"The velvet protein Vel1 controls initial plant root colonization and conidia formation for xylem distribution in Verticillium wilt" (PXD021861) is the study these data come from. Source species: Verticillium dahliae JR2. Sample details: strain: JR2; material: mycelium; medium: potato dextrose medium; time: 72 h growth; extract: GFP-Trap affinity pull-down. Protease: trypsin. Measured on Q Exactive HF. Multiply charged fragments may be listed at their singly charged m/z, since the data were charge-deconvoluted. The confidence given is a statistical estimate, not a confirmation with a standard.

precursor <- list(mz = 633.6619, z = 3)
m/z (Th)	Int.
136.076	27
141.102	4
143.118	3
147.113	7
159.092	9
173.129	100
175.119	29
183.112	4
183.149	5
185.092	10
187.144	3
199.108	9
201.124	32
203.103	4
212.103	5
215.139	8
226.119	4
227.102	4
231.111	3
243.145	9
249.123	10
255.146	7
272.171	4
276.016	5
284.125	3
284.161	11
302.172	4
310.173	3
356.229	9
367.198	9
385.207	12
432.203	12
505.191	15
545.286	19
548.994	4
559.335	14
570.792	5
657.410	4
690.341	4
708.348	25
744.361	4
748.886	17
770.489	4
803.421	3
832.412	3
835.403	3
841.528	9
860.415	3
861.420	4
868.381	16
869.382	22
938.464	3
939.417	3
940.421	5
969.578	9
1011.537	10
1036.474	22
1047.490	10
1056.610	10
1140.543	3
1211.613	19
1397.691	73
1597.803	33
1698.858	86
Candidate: SLTTVWAEHLSDEVRR (0.99)
Formula: C82H131N25O27
Monoisotopic mass: 1897.9646 Da
Explained intensity: 59%
Backbone bonds with an ion: 9 of 15
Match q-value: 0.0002
Source protein: Large ribosomal subunit protein uL3 (BJF96_g443, A0A2J8CI74)
Precursor neutral mass: 1897.964 Da
Order taken from the database: S1-L2, H9-D12, E13-R15
Annotated peaks: imm(W) 159.09; a2+ 173.13; y1+ 175.12; b2-H2O+ 183.11; int TT-H2O 185.09; int LT-CO 187.14; b2+ 201.12; int TT 203.10; int LT 215.14; b3-H2O+ 284.16; b3+ 302.17; b4-H2O+ 385.21; y4+ 559.34; y9++ 570.79; y11-H2O++ 690.34; y6-NH3+ 744.36; y12++ 748.89; y8+ 1011.54; y10+ 1211.61; y11+ 1397.69; y13+ 1597.80; y14+ 1698.86